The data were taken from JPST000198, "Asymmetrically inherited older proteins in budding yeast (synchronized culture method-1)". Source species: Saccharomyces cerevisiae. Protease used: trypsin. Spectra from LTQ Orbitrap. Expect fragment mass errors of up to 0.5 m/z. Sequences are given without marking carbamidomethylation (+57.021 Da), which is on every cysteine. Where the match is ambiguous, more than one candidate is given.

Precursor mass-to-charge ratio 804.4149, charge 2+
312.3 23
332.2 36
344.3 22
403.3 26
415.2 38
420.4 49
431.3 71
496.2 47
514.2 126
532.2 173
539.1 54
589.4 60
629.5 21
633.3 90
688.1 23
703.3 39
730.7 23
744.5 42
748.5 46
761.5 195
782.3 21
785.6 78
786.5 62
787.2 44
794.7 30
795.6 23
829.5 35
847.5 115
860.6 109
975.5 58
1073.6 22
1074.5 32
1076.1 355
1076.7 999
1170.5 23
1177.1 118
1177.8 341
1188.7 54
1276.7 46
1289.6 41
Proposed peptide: SDEVTPLVQNVTGDK[Label:13C(6)]
How sure: 75%
Alternative assignments: another sequence or form, 25%
Annotation:
312.3 23 n/a
332.2 36 b3
344.3 22 n/a
403.3 26 a4
415.2 38 n/a
420.4 49 n/a
431.3 71 b4
496.2 47 n/a
514.2 126 b5-H2O
532.2 173 b5
539.1 54 y10++
589.4 60 y11++
629.5 21 b6
633.3 90 n/a
688.1 23 n/a
703.3 39 n/a
730.7 23 n/a
744.5 42 n/a
748.5 46 n/a
761.5 195 n/a
782.3 21 n/a
785.6 78 n/a
786.5 62 n/a
787.2 44 n/a
794.7 30 n/a
795.6 23 n/a
829.5 35 n/a
847.5 115 n/a
860.6 109 n/a
975.5 58 n/a
1073.6 22 n/a
1074.5 32 n/a
1076.1 355 n/a
1076.7 999 y10
1170.5 23 n/a
1177.1 118 n/a
1177.8 341 y11
1188.7 54 n/a
1276.7 46 y12
1289.6 41 n/a